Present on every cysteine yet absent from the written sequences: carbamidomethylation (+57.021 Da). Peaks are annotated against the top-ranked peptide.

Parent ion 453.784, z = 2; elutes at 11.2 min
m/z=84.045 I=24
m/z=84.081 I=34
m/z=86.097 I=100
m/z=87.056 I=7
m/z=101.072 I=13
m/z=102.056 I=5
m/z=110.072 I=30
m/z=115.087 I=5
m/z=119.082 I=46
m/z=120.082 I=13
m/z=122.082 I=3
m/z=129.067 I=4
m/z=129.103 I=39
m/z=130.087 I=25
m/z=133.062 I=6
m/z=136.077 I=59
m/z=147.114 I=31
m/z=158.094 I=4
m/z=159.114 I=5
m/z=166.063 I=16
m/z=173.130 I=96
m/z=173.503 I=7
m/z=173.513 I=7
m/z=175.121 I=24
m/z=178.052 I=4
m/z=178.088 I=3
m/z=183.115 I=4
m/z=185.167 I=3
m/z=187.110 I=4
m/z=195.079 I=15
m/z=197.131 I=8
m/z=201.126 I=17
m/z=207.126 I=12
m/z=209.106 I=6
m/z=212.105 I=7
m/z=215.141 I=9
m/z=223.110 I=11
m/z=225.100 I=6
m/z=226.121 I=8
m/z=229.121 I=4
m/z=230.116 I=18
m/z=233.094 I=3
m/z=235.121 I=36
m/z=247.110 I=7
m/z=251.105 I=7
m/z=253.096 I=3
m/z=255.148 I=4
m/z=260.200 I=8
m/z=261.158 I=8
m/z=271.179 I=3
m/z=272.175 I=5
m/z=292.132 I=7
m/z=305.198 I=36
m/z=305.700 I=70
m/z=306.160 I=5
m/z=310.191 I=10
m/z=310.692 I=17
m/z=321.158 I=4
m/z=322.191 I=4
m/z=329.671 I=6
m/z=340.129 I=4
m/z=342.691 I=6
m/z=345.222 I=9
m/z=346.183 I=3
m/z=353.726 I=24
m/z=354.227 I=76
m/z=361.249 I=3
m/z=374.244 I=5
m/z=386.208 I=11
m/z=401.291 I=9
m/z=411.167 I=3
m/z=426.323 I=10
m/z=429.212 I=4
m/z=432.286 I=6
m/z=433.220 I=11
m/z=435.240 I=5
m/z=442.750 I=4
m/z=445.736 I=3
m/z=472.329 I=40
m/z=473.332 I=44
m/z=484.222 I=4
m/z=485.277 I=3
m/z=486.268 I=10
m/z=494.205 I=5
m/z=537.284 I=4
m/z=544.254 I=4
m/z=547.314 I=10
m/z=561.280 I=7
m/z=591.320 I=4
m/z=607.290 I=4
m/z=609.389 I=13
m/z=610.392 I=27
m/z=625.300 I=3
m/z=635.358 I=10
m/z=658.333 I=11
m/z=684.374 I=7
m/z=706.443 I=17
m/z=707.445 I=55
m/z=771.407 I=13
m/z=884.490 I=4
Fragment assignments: y1 +R at 175.121, y3 +IL at 401.291, y4 +A at 472.329, y5 +H at 609.389, y5^2 at 305.198, y6 +P at 706.443, y6^2 at 353.726, b2 +SL at 201.126, b4 +PH at 435.240, y1-NH3 at 158.094, y2-NH3 at 271.179, b2-H2O at 183.115, a2 at 173.130, int. PHA at 306.160, int. HAI at 322.191, imm(L/I) at 86.097, imm(H) at 110.072
Best candidate: SLPHAILR (95%)
Modified residues: none | Explained intensity: 29% | Backbone bonds with an ion: 5 of 7 | Taxon: Saccharomyces cerevisiae | Observed mass: 905.553 Da

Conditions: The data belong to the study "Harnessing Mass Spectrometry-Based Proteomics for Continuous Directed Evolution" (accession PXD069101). The sample is from Saccharomyces cerevisiae. Sample details: method: nano C18 LC, Orbitrap Fusion DDA, label-free. Proteins were proteolysed with trypsin. Fragmentation type: HCD.